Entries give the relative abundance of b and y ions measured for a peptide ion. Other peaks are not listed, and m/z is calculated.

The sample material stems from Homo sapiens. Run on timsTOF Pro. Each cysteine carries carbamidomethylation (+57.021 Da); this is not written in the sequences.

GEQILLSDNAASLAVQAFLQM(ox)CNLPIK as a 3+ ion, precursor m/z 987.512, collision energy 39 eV
315.130 999 b3
357.250 454 y3
428.214 550 b4
470.334 342 y4
510.254 732 y8++
654.382 529 b6
741.414 203 b7
744.407 240 y6
891.443 614 y7
1019.501 299 y8
1041.521 118 b10
1110.561 443 y20++
1132.585 283 y9
1279.654 224 y10
1312.674 59 b13

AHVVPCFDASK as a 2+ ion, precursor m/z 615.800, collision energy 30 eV
308.172 428 b3
407.240 785 b4
420.209 785 y4
567.277 268 y5
664.324 488 b6
727.308 214 y6
824.361 428 y7
923.429 999 y8
1022.498 274 y9

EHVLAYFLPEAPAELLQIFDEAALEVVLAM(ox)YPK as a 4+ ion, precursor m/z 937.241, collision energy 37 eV
244.166 611 y2
357.184 990 b6++
366.177 980 b3
407.229 740 y3
479.261 999 b4
550.298 398 b5
554.264 259 y4
625.301 768 y5
635.827 916 b11++
713.362 592 b6
738.385 453 y6
784.393 564 b14++
837.454 916 y7
840.935 453 b15++
860.430 462 b7
936.522 638 y8
973.514 638 b8
1065.565 555 y9
1090.090 833 y19++
1238.656 398 y22++

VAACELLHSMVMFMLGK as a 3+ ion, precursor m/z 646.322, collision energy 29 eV
242.150 432 b3
317.218 515 y3
413.222 801 y7++
448.259 515 y4
531.223 265 b5
590.787 603 y10++
595.327 515 y5
606.299 552 b11++
647.329 395 y11++
703.871 375 y12++
726.368 245 y6
768.393 572 y13++
825.436 187 y7
848.408 427 y14++
883.927 999 y15++
894.450 416 b8
919.445 609 y16++
956.477 343 y8
1043.509 312 y9
1112.523 291 b10
1180.568 500 y10
1293.652 208 y11

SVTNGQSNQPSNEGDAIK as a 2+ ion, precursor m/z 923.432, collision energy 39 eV
331.234 703 y3
446.261 322 y4
459.220 657 b5
503.282 999 y5
746.368 66 y7
916.412 493 b9
930.453 526 y9

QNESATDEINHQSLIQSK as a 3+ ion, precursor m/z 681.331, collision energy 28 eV
475.287 270 y4
584.328 394 y10++
648.849 463 y11++
675.404 206 y6
684.295 420 b12++
706.362 382 y12++
756.886 596 y13++
792.405 999 y14++
835.921 424 y15++
900.442 240 y16++
957.464 279 y17++
1054.564 433 y9
1102.465 227 b10

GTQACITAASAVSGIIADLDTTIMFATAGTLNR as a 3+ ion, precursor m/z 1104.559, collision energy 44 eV
289.162 732 y2
402.246 543 y3
503.294 724 y4
518.203 511 b5
541.277 519 y10++
560.315 881 y5
631.287 865 b6
631.352 448 y6
732.335 433 b7
732.400 802 y7
803.372 559 b8
803.437 771 y8
870.435 346 y16++
874.409 503 b9
950.505 999 y9
961.441 401 b10
962.496 480 y18++
1032.478 464 b11
1081.546 716 y10
1131.546 755 b12
1194.630 378 y11
1295.678 71 y12
1396.725 559 y13
1511.752 87 y14

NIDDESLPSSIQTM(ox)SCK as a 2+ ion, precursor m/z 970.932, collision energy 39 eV
541.211 530 y4
674.263 417 b6
787.347 747 b7
883.401 756 y7
971.432 530 b9
1154.518 999 y10

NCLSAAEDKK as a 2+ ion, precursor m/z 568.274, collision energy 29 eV
275.081 699 b2
388.165 406 b3
590.314 343 y5
661.352 999 y6
748.384 462 y7
861.468 450 y8

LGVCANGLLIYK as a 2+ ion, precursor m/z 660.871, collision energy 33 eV
310.176 999 y2
423.260 802 y3
430.212 693 b4
536.344 679 y4
649.428 632 y5
706.450 802 y6
785.397 367 b8
820.493 652 y7
891.530 360 y8
898.482 734 b9
1011.566 326 b10
1051.560 544 y9
1207.650 204 y11

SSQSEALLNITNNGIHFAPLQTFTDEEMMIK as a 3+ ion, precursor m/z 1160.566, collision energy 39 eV
519.205 919 b5
590.242 686 b6
703.326 999 b7
780.363 565 y6
816.410 848 b8
949.474 696 b18++
1168.556 454 y20++
1275.622 696 y22++
1332.643 656 y23++
1445.728 232 y25++